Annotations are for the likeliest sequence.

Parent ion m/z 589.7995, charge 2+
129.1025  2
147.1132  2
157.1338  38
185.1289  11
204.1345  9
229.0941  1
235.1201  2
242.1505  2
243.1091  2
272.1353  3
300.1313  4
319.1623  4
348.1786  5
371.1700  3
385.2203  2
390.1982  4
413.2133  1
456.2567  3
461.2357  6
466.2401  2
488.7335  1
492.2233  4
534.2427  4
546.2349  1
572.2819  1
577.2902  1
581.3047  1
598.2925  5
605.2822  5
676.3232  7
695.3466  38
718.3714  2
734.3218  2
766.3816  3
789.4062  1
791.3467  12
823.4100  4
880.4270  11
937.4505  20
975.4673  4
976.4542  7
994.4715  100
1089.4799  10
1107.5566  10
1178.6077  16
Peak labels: 994.4715 [y(12)+], 157.1338 [a(2)+], 695.3466 [y(7)+], 937.4505 [y(11)+], 880.4270 [y(10)+], 185.1289 [b(2)+], 1107.5566 [y(13)+], 204.1345 [y(2)+], 461.2357 [y(5)+], 598.2925 [y(6)+], 348.1786 [y(7)++], 492.2233 [PHAAN(deam) internal], 390.1982 [y(4)+], 319.1623 [y(3)+], 823.4100 [y(9)+], 975.4673 [b(12)+], 766.3816 [y(8)+], 385.2203 [a(6)+], 235.1201 [PH internal], 242.1505 [b(3)+], 129.1025 [y(1)-H2O+], 147.1132 [y(1)+], 243.1091 [GGGA internal], 466.2401 [b(7)-H2O+], 718.3714 [b(9)+], 413.2133 [b(6)+], 229.0941 [GGGG internal], 581.3047 [b(8)+], 789.4062 [b(10)+]
Likeliest peptide: ALGGGGAPHAAN(deam)GK
ID confidence: confident
Modified residues: deamidation on N12
Chemical formula: C49H79N17O17
Calculated mass: 1177.5840 Da
Error: +0.4 ppm
Bonds covered: 13 of 13
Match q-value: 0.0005
Observed mass: 1177.584 Da
Residues whose order the peaks leave open: none

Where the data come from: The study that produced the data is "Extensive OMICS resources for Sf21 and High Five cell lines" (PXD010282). Species listed for the study: Spodoptera frugiperda and Trichoplusia ni. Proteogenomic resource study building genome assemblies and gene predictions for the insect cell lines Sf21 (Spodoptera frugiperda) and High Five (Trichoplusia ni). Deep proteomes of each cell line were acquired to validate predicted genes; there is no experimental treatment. Experimental condition: strain: High Five; material: cells; extract: tryptic peptides, high pH reversed-phase prefractionated; method: MaxQuant Andromeda peak list, HCD FTMS. Digestion protease: trypsin. Multiply charged fragments may be listed at their singly charged m/z, since the data were charge-deconvoluted.